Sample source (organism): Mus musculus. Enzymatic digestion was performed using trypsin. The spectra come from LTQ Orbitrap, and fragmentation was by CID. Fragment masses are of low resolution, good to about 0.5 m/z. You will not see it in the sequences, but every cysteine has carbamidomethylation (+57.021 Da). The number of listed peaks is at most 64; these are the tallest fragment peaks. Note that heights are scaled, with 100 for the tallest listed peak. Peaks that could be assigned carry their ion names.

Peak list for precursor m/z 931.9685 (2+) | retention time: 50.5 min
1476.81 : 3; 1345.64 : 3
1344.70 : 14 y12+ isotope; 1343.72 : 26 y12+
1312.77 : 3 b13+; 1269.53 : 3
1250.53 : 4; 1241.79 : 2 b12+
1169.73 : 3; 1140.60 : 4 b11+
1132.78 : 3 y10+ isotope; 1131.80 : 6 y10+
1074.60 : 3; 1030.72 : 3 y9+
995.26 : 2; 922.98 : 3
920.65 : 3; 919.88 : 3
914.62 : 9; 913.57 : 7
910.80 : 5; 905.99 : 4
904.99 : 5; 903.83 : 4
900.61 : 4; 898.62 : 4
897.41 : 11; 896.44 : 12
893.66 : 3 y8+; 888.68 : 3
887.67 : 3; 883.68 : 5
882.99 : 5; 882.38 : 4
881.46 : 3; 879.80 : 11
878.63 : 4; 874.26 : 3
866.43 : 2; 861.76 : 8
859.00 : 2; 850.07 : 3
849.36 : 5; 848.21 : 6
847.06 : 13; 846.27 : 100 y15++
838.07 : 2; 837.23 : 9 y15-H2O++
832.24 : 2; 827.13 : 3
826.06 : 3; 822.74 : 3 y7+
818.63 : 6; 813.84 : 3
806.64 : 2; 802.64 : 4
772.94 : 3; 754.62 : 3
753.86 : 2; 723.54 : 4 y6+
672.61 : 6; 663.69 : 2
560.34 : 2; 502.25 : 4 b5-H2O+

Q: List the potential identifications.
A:
1) TAPSYPDTHAVTAYLQK: 99%

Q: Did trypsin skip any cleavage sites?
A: Zero.

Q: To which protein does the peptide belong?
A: Alsin (Als2, Q920R0), residues 329 to 345.